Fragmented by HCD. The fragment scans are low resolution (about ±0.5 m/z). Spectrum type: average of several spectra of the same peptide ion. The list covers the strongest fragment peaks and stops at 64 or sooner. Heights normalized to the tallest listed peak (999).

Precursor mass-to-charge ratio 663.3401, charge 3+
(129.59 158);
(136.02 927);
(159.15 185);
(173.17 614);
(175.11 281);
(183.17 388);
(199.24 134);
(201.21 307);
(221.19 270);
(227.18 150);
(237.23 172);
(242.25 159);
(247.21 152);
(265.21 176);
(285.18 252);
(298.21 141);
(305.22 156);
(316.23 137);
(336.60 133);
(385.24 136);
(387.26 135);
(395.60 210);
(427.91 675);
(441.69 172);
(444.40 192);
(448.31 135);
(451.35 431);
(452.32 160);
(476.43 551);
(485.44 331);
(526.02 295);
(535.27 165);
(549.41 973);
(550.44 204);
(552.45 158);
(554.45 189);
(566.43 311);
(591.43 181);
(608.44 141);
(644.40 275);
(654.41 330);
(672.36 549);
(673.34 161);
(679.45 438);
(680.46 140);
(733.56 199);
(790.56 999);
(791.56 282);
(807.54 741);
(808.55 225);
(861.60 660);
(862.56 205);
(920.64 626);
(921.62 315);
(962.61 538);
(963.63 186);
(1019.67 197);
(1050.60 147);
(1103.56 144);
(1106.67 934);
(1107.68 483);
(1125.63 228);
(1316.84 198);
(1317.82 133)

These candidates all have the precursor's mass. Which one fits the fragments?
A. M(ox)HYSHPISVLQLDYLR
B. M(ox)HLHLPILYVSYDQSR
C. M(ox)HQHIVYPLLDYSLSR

Selected: A, M(ox)HYSHPISVLQLDYLR. Matched fragment ions of the b and y series: 18 for A, 6 for B and 5 for C.

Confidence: near certain, 99%
Marked peaks: imm(Y) (136.02) | y1+ (175.11) | b2+ (285.18) | b6++ (385.24) | b7++ (441.69) | b3+ (448.31) | y3+ (451.35) | y3+ isotope (452.32) | b8-H2O++ (476.43) | b8++ (485.44) | b9-H2O++ (526.02) | b4+ (535.27) | y4+ (566.43) | b10++ (591.43) | b5+ (672.36) | b5+ isotope (673.34) | y5+ (679.45) | y5+ isotope (680.46) | y6+ (807.54) | y6+ isotope (808.55) | y7+ (920.64) | y7+ isotope (921.62) | y8+ (1019.67) | b9-H2O+ (1050.60) | y9+ (1106.67) | y9+ isotope (1107.68) | y11+ (1316.84) | y11+ isotope (1317.82)